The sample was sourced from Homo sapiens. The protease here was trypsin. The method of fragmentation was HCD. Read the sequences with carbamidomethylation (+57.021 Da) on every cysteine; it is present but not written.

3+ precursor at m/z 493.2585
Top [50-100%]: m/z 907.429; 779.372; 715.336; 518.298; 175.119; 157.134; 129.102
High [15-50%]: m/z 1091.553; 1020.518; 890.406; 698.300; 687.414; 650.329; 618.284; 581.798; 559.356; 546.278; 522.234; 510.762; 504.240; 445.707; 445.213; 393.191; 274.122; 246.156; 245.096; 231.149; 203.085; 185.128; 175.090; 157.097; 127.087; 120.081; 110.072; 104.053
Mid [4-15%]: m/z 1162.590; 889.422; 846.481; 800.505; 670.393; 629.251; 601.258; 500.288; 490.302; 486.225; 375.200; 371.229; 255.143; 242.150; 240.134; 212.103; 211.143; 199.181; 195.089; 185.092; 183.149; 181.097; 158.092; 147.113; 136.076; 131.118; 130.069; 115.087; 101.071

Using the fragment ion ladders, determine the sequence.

For precursor m/z 493.2585 and charge 3+: neutral mass 1476.754 Da.

y-ion ladder, read starting at the C-terminus, from H2O plus a proton (19.018):
y1 175.119: +156.101 = R
y3 393.191: +218.072 = a gap that could be A + M(+15.99), or M + S
y4 522.234: +129.043 = E
y5 650.329: +128.095 = K
y6 779.372: +129.043 = E
y7 907.429: +128.057 = Q
y8 1020.518: +113.089 = L/I
y9 1091.553: +71.035 = A
y10 1162.590: +71.037 = A
Remainder from the last y ion to MH+: 315.17 = a stretch that the mass alone does not identify

Partial sequence: {315.17}AALQEKE{218.072}R. Each L may be isoleucine.

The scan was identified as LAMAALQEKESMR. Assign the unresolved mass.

The gap of 315.17 is LAM, calculated 315.162.
The gap of 218.072 is SM, calculated 218.073.
Calculated mass 1476.743 Da; observed 1476.754 Da.

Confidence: 90%
Ion assignments: 175.119 y1 | 393.191 y3 | 522.234 y4 | 650.329 y5 | 779.372 y6 | 907.429 y7 | 1020.518 y8 | 510.762 y8^2 | 1091.553 y9 | 546.278 y9^2 | 1162.590 y10 | 581.798 y10^2 | 185.128 b2 | 158.092 y1-17 | 889.422 y7-18 | 890.406 y7-17 | 445.213 y7-18^2 | 445.707 y7-17^2 | 157.134 a2 | 274.122 internal-AMA | 101.071 imm(Q) | 104.053 imm(M)